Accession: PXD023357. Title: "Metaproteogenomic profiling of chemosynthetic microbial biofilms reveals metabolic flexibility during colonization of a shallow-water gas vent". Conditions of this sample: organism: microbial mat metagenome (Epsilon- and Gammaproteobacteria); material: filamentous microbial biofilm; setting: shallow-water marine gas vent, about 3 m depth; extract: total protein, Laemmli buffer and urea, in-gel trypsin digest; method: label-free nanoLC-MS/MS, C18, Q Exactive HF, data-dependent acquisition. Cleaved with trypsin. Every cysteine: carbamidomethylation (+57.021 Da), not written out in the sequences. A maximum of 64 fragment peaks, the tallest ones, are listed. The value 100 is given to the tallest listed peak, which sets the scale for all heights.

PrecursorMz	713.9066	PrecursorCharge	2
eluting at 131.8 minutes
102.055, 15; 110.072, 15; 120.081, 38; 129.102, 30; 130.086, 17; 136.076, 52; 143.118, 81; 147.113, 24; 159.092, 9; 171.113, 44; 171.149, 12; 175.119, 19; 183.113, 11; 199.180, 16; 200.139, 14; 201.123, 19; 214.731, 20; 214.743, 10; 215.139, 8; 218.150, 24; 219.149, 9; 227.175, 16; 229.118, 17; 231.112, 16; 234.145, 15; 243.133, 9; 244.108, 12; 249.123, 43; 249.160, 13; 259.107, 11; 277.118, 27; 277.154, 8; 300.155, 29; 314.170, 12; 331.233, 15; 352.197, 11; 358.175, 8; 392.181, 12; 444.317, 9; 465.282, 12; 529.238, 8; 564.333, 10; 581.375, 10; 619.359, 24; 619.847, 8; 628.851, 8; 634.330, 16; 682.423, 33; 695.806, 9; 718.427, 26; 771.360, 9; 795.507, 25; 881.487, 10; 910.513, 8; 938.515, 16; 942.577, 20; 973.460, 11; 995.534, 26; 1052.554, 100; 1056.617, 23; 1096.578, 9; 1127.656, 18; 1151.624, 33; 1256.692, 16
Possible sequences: unidentified
Measured neutral mass: 1425.799 Da